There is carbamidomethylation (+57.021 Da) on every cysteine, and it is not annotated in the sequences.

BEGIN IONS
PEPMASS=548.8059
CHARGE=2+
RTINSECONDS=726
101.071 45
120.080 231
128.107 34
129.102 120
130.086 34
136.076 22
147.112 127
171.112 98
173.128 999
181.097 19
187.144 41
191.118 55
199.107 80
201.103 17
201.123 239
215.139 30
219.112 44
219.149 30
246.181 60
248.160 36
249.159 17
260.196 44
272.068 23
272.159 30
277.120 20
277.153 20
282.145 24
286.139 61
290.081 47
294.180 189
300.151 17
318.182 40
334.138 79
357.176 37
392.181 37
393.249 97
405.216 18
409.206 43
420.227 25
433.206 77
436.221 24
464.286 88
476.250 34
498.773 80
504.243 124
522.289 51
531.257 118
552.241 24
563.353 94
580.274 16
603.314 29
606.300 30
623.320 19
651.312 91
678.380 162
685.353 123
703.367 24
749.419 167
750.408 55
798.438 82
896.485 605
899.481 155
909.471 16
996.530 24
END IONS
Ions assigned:
mz,ion
147.112,y_1 +K
246.181,y_2 +V
393.249,y_3 +F
464.286,y_4 +A
563.353,y_5 +V
678.380,y_6 +D
749.419,y_7 +A
896.485,y_8 +F
201.123,b_2 +TV
129.102,y_1-H2O
130.086,y_1-NH3
173.128,a_2
171.112,VA internal
191.118,FA-CO internal
219.112,FA internal
286.139,ADV internal
318.182,VFA internal
334.138,FAD internal
357.176,ADVA internal
433.206,VFAD internal
120.080,F immonium
Hits:
#1 TVFADVAFVK, probability 99%
Calculated monoisotopic mass: 1095.5964 Da
Precursor error: +0.7 ppm
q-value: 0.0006
Precursor neutral mass: 1095.597 Da
Order not fixed by the main ion series: T1-V2

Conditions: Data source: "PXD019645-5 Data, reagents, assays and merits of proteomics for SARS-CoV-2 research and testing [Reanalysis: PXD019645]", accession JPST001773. Digestion was done with trypsin. The peptides were measured on Orbitrap Fusion Lumos.